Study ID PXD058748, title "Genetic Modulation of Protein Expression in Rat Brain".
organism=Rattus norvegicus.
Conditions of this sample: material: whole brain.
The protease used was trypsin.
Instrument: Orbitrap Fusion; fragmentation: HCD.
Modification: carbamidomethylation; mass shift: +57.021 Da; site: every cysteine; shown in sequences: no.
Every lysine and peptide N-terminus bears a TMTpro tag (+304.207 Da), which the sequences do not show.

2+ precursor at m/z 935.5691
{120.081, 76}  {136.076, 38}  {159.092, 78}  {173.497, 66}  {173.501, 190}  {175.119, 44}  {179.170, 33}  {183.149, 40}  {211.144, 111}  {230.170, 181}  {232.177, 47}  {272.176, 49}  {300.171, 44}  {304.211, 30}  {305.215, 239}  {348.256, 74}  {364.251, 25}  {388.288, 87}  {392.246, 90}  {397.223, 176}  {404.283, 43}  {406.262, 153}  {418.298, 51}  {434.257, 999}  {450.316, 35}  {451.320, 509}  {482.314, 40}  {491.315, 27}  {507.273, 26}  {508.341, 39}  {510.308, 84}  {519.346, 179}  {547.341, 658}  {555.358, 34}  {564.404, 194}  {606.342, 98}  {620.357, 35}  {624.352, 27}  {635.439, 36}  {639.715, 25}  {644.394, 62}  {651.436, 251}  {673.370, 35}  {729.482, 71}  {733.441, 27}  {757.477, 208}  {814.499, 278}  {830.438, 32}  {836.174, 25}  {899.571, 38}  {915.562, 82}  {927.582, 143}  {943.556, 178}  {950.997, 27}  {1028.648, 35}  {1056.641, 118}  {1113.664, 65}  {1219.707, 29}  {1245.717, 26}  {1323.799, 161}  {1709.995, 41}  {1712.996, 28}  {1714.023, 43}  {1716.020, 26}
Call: EIPLWIYSLK
Probability: 0.99
Modified residues: only the fixed ones; Monoisotopic mass: 1869.1261 Da; Share of listed intensity explained: 75%
Fragment annotation:
| m/z | ion |
|---|---|
| 136.076 | imm(Y) |
| 159.092 | imm(W) |
| 183.149 | int IP-CO |
| 211.144 | int IP |
| 272.176 | int LW-CO |
| 300.171 | int LW |
| 305.215 | tag ion |
| 397.223 | int PLW |
| 406.262 | a1 |
| 434.257 | b1 |
| 451.320 | y1 |
| 510.308 | int IPLW |
| 519.346 | a2 |
| 547.341 | b2 |
| 564.404 | y2 |
| 644.394 | b3 |
| 651.436 | y3 |
| 673.370 | int PLWIY |
| 729.482 | a4 |
| 757.477 | b4 |
| 814.499 | y4 |
| 915.562 | a5 |
| 927.582 | y5 |
| 943.556 | b5 |
| 1028.648 | a6 |
| 1056.641 | b6 |
| 1113.664 | y6 |
| 1219.707 | b7 |
| 1323.799 | y8 |